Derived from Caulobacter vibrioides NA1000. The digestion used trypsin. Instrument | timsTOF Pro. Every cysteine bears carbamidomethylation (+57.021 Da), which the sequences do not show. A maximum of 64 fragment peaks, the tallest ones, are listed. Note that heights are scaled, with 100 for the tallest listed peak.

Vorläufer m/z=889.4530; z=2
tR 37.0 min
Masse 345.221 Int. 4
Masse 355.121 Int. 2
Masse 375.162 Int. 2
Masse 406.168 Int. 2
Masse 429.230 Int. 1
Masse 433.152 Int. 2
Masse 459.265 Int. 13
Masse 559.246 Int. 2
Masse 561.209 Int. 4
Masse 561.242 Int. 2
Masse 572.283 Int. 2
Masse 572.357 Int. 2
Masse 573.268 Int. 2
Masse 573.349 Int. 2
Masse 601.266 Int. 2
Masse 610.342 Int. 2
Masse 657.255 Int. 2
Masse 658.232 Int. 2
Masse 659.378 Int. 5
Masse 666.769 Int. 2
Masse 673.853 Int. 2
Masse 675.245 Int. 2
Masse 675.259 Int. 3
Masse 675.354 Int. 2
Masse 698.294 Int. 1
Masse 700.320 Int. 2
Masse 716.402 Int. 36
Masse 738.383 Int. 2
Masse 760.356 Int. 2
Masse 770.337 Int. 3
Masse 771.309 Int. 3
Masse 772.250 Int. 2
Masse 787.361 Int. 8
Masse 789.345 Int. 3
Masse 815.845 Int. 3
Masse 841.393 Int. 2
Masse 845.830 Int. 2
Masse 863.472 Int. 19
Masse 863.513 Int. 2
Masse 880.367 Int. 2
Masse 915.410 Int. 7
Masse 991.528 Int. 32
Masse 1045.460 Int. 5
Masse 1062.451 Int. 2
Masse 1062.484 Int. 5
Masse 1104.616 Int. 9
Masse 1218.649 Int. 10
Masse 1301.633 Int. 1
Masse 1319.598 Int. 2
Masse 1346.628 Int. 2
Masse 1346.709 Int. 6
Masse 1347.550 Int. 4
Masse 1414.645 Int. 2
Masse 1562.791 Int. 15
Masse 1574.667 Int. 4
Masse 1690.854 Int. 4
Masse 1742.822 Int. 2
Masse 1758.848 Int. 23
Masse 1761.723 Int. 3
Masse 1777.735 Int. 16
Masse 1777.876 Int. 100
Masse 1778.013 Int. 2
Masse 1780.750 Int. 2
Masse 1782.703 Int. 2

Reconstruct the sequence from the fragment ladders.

A precursor at m/z 889.4530 with charge 2+ means a neutral mass of 1776.891 Da.

y ions, from the C-terminus, starting at water plus a proton (19.018):
y? 345.221: +326.203 = an unassigned stretch
y? 459.265: +114.044 = N
y? 572.357: +113.092 = L/I
y? 659.378: +87.021 = S
y? 716.402: +57.024 = G
y? 863.472: +147.070 = F
y? 991.528: +128.056 = Q
y? 1104.616: +113.088 = L/I
y? 1218.649: +114.033 = N
y? 1346.709: +128.060 = Q
y? 1562.791: +216.082 = a mass that would fit D + T, or E + S
y? 1690.854: +128.063 = Q
MH+ - last y ion: 87.04 = S

In the b series, reading runs from the N-terminus and begins at a proton (1.007):
b? 787.361: +786.354 = an unassigned stretch
b? 915.410: +128.049 = Q
b? 1062.484: +147.074 = F

Together the steps give SQ[gap 216.082]QNLQFGSLN[gap 326.203], with each open stretch written as its mass. Each L may be isoleucine.

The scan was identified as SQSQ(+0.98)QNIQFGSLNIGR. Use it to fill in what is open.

The gap of 216.082 is SQ(+0.98), calculated 216.075.
The gap of 326.203 is IGR, calculated 326.207.
Whole peptide: calculated 1776.875 Da, measured 1776.891.

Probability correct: 85%
Annotation:
y3 345.221
y4 459.265
y5 572.357
y6 659.378
y7 716.402
y8 863.472
y9 991.528
y10 1104.616
y11 1218.649
y12 1346.709
y12(2+) 673.853
y13(2+) 738.383
y14 1562.791
y15 1690.854
b7 787.361
b8 915.410
b9 1062.484
b12 1319.598
b6-17 657.255
b7-17 770.337
b9-17 1045.460
b12-18 1301.633
precursor 1777.876